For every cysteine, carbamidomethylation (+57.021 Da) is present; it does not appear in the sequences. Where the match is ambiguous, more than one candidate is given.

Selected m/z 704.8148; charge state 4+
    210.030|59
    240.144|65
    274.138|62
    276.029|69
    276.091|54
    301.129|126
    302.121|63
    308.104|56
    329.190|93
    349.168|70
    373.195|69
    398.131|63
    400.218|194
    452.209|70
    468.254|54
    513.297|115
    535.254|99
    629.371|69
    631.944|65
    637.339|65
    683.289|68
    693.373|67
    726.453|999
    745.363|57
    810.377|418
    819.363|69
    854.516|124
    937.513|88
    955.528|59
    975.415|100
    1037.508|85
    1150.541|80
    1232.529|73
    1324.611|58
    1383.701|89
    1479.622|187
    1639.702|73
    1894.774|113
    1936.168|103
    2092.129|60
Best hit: NCNELKDTFENNWNNLFQWDSK
Estimated probability: 90%
Monoisotopic mass: 2815.2296 Da; Mass error: +0.2 ppm; Explained intensity: 23%; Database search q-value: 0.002; Source protein: Small ribosomal subunit protein mS41 (FYV4, P38783); Order taken from the database: N1-T8, F9-N11, W13-N14, N15-L16, F17-Q18, D20-K22
Assignments:
349.168  y3
535.254  y4
810.377  y6
1037.508  y8
975.415  b8
683.289  b11^2
1479.622  b12

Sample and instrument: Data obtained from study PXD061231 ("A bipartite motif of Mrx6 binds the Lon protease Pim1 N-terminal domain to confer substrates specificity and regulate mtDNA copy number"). The sample comes from Saccharomyces cerevisiae. Experimental condition: material: mitochondria. Protease for the digest: trypsin. MS/MS acquired on impact II. Note that fragments of known charge are reported as if singly charged.